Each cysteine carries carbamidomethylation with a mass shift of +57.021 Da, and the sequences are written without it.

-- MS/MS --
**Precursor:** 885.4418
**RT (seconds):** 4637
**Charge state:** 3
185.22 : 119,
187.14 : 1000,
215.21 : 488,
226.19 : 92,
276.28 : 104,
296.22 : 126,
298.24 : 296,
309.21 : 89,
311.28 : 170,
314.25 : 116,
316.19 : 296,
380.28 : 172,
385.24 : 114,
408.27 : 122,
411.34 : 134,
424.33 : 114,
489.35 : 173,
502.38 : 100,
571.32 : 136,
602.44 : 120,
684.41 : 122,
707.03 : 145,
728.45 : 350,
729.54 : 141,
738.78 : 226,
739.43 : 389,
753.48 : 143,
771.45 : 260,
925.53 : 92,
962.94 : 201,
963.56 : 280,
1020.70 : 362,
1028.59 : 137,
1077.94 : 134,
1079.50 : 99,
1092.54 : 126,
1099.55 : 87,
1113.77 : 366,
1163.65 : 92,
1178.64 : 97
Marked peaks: 276.28 y2 | 502.38 y4 | 316.19 y5²⁺ | 728.45 y6 | 1092.54 y9 | 1163.65 y10 | 738.78 y13²⁺ | 311.28 b3 | 424.33 b4 | 571.32 b5 | 684.41 b6 | 771.45 b7 | 925.53 b9 | 1079.50 b11 | 1178.64 b12 | 753.48 b7-H2O | 729.54 y6 isotope
Proposed peptides:
1) NPVLM(ox)LSPGPGVPSEAGCM(ox)PELLTR - highly likely, 90%
Mods: oxidation on M5 and oxidation on M19 | Elemental formula: C113H188N30O37S3 | Bonds covered: 14 of 24 | Residues whose order the peaks leave open: N1-V3, P8-G9, P10-G11, P13-E15, G17-M19, T24-R25

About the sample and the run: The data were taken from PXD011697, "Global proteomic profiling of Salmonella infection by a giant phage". Proteolysis was carried out with trypsin. Acquisition was done on Orbitrap Fusion Lumos. Fragment tolerance: 0.5 m/z.